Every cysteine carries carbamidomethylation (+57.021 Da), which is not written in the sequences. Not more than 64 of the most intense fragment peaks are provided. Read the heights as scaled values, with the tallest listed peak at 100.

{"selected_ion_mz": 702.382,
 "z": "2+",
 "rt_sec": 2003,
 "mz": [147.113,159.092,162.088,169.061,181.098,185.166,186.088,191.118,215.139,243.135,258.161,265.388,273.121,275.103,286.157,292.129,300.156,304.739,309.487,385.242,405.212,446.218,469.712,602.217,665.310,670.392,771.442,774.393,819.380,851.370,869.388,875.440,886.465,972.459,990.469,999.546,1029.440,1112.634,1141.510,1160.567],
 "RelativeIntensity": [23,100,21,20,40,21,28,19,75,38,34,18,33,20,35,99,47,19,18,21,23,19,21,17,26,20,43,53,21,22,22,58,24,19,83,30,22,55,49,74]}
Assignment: YQIIDTPGLLDR (0.90)
Modifications: none
Molecular formula: C63H102N16O20
Calculated monoisotopic mass: 1402.7456 Da
Matched intensity: 24%
Bond coverage: 5 of 11
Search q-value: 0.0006
Peak assignments: {"273.121": "y2-NH3", "275.103": "b2-NH3", "292.129": "b2", "405.212": "b3", "670.392": "y6", "771.442": "y7", "886.465": "y8", "999.546": "y9", "1112.634": "y10"}

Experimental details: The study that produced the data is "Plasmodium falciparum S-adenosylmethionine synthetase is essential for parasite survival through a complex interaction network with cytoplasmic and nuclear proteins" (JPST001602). Biotin labelling (50 µM); streptavidin bead enrichment; SP3 tryptic digestion; nanoLC on HSS-T3 C18 with a 40-min gradient; Orbitrap Exploris 480 positive-mode DDA Top10; label-free quantification in MaxQuant; three technical replicates. Sample conditions: organism: Plasmodium falciparum; strain: NF54; extract: streptavidin pull-down of biotinylated proteins; method: nanoLC-MS/MS Orbitrap Exploris 480 DDA positive mode. Proteins were subjected to digestion with trypsin. Fragmentation: HCD.